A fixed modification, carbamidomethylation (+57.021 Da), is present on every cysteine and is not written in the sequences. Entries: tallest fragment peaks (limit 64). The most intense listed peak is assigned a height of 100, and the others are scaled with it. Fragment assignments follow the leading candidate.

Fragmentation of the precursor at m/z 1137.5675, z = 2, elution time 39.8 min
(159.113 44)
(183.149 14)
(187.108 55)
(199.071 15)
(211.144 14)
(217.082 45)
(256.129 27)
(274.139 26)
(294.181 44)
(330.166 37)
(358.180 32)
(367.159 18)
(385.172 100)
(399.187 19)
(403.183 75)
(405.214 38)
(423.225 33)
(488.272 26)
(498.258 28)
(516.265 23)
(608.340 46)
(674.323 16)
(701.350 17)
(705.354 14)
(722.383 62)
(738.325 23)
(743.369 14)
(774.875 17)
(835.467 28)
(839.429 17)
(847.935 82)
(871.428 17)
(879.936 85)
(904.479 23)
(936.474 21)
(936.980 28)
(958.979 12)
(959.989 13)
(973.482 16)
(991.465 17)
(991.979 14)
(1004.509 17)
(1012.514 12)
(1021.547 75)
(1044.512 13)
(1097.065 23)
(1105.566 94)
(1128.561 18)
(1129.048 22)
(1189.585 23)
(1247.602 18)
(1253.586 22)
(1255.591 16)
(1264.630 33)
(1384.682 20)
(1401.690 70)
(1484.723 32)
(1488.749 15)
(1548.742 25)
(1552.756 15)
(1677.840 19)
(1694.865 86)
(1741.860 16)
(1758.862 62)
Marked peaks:
mz,ion
159.113,a2
183.149,LP-CO internal
187.108,b2
199.071,SE-H2O internal
211.144,LP internal
217.082,SE internal
256.129,b3-H2O
274.139,b3
294.181,y2
330.166,SEL internal
358.180,PIM[+15.9949] internal
385.172,b4-H2O
403.183,b4
405.214,y3-H2O
423.225,y3
488.272,a5
498.258,b5-H2O
516.265,b5
608.340,y5
701.350,y11²⁺
705.354,y6-NH3
722.383,y6
738.325,PIM[+15.9949]HQD internal
835.467,y7
847.935,y14-CH4SO²⁺
871.428,y14-NH3²⁺
879.936,y14²⁺
904.479,y15-CH4SO²⁺
936.474,y15²⁺
936.980,y15²⁺ M+1
1012.514,y17-CH4SO²⁺
1021.547,y8
1044.512,y17²⁺
1105.566,precursor-CH4SO²⁺
1128.561,precursor-H2O²⁺
1129.048,precursor-NH3²⁺
1189.585,b11-CH4SO
1247.602,y10-NH3
1253.586,b11
1264.630,y10
1401.690,y11
1484.723,y12-CH4SO
1488.749,b13-CH4SO
1552.756,b13
1694.865,y14-CH4SO
1758.862,y14
Best candidate: SVSELPIM[+15.9949]HQDWLNGKEFK
Posterior probability: 0.99
Formula: C102H156N26O31S
Calculated mass: 2273.1151 Da
Error: +2.4 ppm
Share of listed intensity explained: 85%
Cleavages seen: 12 of 18
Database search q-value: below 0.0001
Order not fixed by the main ion series: S1-V2, P6-M8, Q10-D11, G15-K16, F18-K19

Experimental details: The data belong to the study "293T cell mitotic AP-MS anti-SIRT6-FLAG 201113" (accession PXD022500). The sample originates from Homo sapiens. Sample details: strain: HEK293T; material: cells; treatment: paclitaxel (mitotic arrest); time: mitosis; medium: DMEM with 10% fetal bovine serum; extract: anti-FLAG immunoprecipitation, in-gel digest. Proteins were cut into peptides with trypsin. MS2 spectra: HCD, acquired on Q Exactive HF.